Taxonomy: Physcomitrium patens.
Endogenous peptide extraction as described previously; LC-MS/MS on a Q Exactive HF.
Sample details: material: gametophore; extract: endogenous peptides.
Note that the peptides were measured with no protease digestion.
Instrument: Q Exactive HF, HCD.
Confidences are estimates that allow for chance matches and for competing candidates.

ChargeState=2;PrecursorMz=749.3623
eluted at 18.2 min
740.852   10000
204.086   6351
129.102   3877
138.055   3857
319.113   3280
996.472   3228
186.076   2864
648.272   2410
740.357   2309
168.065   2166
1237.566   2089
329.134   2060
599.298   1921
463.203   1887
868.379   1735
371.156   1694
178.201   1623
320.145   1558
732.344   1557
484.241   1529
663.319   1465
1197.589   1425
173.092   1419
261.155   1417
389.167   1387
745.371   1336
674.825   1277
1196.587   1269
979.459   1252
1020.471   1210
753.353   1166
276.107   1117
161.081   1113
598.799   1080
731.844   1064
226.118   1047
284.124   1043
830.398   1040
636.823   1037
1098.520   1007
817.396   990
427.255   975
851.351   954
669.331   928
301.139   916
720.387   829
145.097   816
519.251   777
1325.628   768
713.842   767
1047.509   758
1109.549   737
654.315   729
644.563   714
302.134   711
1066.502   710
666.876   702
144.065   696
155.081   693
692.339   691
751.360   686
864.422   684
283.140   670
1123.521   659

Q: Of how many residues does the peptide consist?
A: The peptide has 14 residues.

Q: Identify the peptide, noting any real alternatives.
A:
- ATESIKDSFSGNKN	99%

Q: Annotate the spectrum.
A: 740.852 [p-NH3++], 996.472 [y(9)], 740.357 [p-H2O++], 1237.566 [b(12)], 868.379 [y(8)], 371.156 [b(4)-H2O], 484.241 [b(5)-H2O], 663.319 [y(12)++], 1197.589 [y(11) M+1], 173.092 [b(2)], 261.155 [y(2)], 389.167 [b(4)], 745.371 [b(7)], 674.825 [b(13)-NH3++], 1196.587 [y(11)], 753.353 [y(7)], 598.799 [y(11)++], 284.124 [b(3)-H2O], 851.351 [y(8)-NH3], 145.097 [a(2)], 519.251 [y(5)], 1325.628 [y(12)], 713.842 [y(13)++], 1109.549 [y(10)], 654.315 [y(12)-H2O++], 302.134 [b(3)], 1066.502 [b(10)], 155.081 [b(2)-H2O], 1123.521 [b(11)]

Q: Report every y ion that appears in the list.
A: y2, y5, y7, y8, y9, y10, y11, y12 and y13.

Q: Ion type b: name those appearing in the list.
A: b2, b3, b4, b7, b10, b11 and b12.